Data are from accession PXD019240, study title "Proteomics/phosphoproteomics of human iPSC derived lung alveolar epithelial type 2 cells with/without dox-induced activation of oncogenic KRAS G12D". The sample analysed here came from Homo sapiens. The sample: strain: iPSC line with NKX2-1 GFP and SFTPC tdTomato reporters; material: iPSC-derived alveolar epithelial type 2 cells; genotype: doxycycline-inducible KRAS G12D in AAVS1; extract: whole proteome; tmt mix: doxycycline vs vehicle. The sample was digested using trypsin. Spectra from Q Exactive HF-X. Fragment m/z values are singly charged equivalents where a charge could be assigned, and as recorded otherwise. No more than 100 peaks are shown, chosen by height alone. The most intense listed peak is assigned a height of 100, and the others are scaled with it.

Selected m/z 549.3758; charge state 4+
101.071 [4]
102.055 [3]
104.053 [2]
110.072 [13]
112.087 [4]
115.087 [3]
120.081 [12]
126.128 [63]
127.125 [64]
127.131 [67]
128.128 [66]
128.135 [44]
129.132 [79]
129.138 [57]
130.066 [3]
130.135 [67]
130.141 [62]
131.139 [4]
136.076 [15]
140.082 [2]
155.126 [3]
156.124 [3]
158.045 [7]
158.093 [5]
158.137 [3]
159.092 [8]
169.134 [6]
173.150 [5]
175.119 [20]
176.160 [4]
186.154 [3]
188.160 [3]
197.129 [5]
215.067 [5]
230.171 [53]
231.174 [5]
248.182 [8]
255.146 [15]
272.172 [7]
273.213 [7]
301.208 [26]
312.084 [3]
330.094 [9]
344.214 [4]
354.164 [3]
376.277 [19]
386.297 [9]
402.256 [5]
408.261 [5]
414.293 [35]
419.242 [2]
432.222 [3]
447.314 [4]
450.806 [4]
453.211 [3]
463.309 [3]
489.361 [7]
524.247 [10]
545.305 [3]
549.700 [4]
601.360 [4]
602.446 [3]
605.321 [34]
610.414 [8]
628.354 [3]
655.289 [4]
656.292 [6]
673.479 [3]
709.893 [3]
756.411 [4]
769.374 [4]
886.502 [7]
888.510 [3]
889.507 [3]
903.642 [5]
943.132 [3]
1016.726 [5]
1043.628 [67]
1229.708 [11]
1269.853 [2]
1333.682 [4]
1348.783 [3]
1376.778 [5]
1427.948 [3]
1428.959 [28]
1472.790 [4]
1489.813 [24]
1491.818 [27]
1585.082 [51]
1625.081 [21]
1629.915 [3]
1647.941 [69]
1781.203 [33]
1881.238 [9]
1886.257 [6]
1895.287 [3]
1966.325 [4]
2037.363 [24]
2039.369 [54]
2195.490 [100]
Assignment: [TMT6plex]-AIPVPNK[TMT6plex]LGLK[TMT6plex]K[TMT6plex]
Estimated confidence: 98%
Other contenders: none
Calculated monoisotopic mass: 2193.4748 Da | Mass error: -0.3 ppm | Cleavages seen: 6 of 11 | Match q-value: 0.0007 | Protein: G2 and S phase-expressed protein 1 (GTSE1, Q9NYZ3) | Protein positions: 303-314 | Observed mass: 2193.474 Da | Residues whose order the peaks leave open: P3-V4, P5-K7, G9-K11
Peaks accounted for:
m/z 129.13: reporter
m/z 130.14: reporter
m/z 127.13: reporter
m/z 128.13: reporter
m/z 127.13: reporter
m/z 126.13: reporter
m/z 130.14: reporter
m/z 129.14: reporter
m/z 230.17: whole tag
m/z 1585.08: y8
m/z 128.14: reporter
m/z 414.29: b2
m/z 1781.20: y10
m/z 301.21: b1
m/z 376.28: y1
m/z 386.30: a2
m/z 610.41: b4
m/z 273.21: a1
m/z 903.64: y4
m/z 1016.73: y5
m/z 231.17: whole tag M+1
m/z 131.14: reporter